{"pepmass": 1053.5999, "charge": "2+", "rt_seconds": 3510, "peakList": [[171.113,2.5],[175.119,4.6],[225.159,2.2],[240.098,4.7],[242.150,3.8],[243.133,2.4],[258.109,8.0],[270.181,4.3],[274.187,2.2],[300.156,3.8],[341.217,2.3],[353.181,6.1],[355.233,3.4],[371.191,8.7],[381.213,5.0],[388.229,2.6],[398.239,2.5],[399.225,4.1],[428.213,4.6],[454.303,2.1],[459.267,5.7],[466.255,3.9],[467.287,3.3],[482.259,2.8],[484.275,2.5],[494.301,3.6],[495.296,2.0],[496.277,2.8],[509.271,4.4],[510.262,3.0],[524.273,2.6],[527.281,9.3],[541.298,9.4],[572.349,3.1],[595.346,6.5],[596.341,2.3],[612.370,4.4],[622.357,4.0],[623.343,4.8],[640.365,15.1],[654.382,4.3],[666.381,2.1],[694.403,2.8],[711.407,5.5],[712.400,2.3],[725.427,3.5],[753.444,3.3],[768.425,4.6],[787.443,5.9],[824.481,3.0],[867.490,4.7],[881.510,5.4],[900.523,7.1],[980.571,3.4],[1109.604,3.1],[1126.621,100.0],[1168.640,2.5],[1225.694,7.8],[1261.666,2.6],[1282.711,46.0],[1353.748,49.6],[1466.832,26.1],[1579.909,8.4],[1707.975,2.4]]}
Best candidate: VGIEQLIAGVPELSQIANVR (secure)
PTMs: none
Chemical formula: C93H160N26O29
Precursor mass error: +0.4 ppm
Intensity explained: 84%
Residues the ladder does not order: V1-I3, P11-E12, S14-Q15
Fragment annotation: 175.119 = y1, 274.187 = y2, 388.229 = y3, 459.267 = y4, 572.349 = y5, 787.443 = y7, 900.523 = y8, 1126.621 = y10, 1225.694 = y11, 1282.711 = y12, 1353.748 = y13, 1466.832 = y14, 1579.909 = y15, 1707.975 = y16, 270.181 = b3, 399.225 = b4, 527.281 = b5, 640.365 = b6, 753.444 = b7, 824.481 = b8, 881.510 = b9, 980.571 = b10, 1109.604 = y10-NH3, 381.213 = b4-H2O, 509.271 = b5-H2O, 510.262 = b5-NH3, 622.357 = b6-H2O, 623.343 = b6-NH3, 612.370 = a6, 171.113 = int. GI, 240.098 = int. EQ-H2O, 242.150 = int. QL, 243.133 = int. IE, 258.109 = int. EQ, 300.156 = int. GIE, 341.217 = int. IAGV, 353.181 = int. IEQ-H2O, 355.233 = int. QLI, 371.191 = int. IEQ, 398.239 = int. IANV, 428.213 = int. GIEQ, 484.275 = int. IEQL

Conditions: The digest was prepared with trypsin. Tandem mass spectra were obtained on Q Exactive.